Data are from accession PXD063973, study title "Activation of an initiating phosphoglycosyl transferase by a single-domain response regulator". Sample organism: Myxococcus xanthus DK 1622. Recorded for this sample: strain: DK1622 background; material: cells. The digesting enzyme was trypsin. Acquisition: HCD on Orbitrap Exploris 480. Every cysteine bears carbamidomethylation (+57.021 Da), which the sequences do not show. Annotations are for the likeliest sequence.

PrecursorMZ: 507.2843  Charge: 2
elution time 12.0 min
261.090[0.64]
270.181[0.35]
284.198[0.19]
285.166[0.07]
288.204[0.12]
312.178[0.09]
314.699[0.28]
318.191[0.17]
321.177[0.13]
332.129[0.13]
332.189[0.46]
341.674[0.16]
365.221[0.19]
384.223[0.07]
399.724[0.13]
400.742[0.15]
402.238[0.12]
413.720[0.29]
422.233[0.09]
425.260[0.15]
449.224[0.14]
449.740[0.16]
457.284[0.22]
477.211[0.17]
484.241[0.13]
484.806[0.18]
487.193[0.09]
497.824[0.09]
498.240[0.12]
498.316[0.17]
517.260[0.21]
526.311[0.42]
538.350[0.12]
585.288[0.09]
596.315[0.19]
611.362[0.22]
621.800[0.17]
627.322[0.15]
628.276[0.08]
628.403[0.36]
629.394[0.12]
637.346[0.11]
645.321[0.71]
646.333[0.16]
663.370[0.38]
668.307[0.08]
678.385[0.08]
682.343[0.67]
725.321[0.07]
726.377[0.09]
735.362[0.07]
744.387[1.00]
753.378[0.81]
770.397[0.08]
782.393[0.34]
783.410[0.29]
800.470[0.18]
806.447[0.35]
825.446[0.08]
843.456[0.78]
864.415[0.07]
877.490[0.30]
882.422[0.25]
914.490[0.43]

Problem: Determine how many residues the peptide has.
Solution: The peptide has 10 residues.

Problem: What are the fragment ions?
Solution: 402.238 = y4+, 517.260 = y5+ +D, 645.321 = y6+ +Q, 744.387 = y7+ +V, 843.456 = y8+ +V, 422.233 = y8++, 914.490 = y9+ +A, 270.181 = b3+ +VAV, 770.397 = b8+, 384.223 = y4-H2O+, 726.377 = y7-H2O+, 825.446 = y8-H2O+, 413.720 = y8-NH3++, 753.378 = b8-NH3+

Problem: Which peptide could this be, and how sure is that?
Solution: VAVVQDGTPK 99%
Another precursor seems to contribute: MEAPTYSSK, 2+, precursor 507.23. Ions: 261.090 = b2+, 321.177 = y3+, 332.129 = b3+, 484.241 = y4+, 585.288 = y5+, 682.343 = y6+, 882.422 = y8+